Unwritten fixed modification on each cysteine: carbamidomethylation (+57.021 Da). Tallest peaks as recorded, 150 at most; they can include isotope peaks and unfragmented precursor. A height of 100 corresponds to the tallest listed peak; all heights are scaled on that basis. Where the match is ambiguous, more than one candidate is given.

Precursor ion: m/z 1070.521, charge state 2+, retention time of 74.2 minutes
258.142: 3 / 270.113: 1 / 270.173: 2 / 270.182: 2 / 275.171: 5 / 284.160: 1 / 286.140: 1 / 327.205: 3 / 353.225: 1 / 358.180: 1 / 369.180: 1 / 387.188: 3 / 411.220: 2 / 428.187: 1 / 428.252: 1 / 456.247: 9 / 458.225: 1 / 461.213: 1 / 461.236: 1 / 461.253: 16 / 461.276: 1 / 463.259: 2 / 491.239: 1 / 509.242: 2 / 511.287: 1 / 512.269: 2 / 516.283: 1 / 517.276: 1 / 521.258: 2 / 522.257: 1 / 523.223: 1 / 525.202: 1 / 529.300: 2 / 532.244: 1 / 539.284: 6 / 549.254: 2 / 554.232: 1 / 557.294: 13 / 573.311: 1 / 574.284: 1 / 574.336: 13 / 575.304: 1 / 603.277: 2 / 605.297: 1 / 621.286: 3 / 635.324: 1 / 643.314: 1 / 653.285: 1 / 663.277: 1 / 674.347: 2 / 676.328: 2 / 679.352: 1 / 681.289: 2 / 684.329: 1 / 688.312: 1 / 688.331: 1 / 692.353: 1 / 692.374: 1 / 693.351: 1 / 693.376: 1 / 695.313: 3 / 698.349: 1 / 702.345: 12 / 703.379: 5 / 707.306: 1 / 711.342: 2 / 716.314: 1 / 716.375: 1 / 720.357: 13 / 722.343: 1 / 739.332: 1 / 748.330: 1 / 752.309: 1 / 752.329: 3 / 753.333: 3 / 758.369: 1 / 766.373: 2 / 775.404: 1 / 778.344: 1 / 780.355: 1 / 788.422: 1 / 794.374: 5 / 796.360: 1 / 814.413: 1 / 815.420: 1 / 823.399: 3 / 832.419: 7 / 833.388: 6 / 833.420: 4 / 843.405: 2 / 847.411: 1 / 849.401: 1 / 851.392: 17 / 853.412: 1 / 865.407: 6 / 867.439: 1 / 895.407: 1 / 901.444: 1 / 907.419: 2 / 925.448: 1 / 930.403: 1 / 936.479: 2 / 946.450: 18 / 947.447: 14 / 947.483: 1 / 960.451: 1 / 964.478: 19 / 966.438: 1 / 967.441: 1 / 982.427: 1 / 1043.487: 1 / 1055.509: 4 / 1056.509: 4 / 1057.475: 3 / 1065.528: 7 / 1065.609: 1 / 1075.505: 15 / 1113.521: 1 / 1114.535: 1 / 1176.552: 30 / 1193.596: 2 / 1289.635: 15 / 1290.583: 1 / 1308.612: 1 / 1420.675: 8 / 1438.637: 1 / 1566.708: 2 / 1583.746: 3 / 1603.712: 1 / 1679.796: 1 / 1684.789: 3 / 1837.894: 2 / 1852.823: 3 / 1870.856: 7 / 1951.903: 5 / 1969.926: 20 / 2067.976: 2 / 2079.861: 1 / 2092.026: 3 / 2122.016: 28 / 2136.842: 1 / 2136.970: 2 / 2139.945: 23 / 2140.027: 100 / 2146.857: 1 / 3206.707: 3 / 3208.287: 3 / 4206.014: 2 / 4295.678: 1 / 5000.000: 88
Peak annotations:
275.171  y2 +QK
461.253  y3 +W
574.336  y4 +L
703.379  y5 +E
832.419  y6 +E
1075.505  y8 +QD
1176.552  y9 +T
1289.635  y10 +L
1420.675  y11 +M
1583.746  y12 +Y
1684.789  y13 +T
907.419  y14^2+ +E
1870.856  y15 +G
1969.926  y16 +V
270.182  b3 +AVV
327.205  b4 +G
456.247  b5 +E
557.294  b6 +T
720.357  b7 +Y
851.392  b8 +M
964.478  b9 +L
1065.528  b10 +T
1193.596  b11 +Q
1308.612  b12 +D
1566.708  b14 +EE
1679.796  b15 +L
258.142  y2-17
814.413  y6-18
1852.823  y15-18
1951.903  y16-18
539.284  b6-18
702.345  b7-18
833.388  b8-18
428.252  a5
529.300  a6
823.399  a8
2140.027  precursor
286.140  internal VGE
387.188  internal VGET
458.225  internal LTQD
509.242  internal TYML
525.202  internal ETYM
815.420  y6-18 isotope
833.420  y6 isotope
Possible peptides:
1. AVVGETYMLTQDEELWQK: very high
Chemical formula: C95H146N22O32S
Monoisotopic mass: 2139.0194 Da
Bond coverage: 15 of 17
Neutral mass: 2139.027 Da

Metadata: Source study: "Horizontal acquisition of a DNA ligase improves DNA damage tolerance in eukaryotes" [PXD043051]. This sample is of Adineta vaga origin. Sample conditions: material: whole animal soluble protein extract. Proteolysis was carried out with trypsin. Acquisition instrument: timsTOF Pro.